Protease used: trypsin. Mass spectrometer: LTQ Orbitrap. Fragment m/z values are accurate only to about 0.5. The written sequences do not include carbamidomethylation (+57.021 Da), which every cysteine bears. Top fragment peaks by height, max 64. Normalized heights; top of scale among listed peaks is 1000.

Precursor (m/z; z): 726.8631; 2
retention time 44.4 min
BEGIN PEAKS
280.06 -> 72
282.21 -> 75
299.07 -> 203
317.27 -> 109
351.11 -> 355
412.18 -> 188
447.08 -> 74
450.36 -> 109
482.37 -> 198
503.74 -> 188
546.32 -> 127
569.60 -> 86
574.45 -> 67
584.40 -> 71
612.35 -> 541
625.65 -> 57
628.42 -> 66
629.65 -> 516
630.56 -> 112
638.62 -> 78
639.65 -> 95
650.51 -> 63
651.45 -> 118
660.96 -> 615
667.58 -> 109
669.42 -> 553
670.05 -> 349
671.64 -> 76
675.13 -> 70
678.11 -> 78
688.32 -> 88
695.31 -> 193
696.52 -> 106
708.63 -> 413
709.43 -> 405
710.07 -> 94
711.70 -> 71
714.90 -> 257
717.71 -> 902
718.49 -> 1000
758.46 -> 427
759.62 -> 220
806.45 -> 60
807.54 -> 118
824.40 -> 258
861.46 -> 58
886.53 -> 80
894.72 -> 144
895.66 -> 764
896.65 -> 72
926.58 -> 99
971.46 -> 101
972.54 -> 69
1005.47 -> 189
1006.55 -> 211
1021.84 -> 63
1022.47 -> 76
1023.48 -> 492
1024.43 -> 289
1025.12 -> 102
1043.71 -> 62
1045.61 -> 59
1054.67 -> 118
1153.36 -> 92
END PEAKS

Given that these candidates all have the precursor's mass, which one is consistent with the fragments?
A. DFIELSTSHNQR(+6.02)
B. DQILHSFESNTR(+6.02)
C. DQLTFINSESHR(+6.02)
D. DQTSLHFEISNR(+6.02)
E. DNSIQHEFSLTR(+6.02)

E; DNSIQHEFSLTR(+6.02).

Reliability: 99%
Assignments: 282.21: y2+, 482.37: y4+, 758.46: y6+, 895.66: y7+, 1023.48: y8+, 669.42: y11++, 317.27: b3+, 695.31: b6+, 824.40: b7+, 971.46: b8+, 1006.55: y8-NH3+, 299.07: b3-H2O+, 412.18: b4-H2O+, 806.45: b7-H2O+, 612.35: y10++ or y5-NH3+, 717.71: p-H2O++, 759.62: y6+ isotope, 896.65: y7+ isotope, 972.54: b8+ isotope, 1024.43: y8+ isotope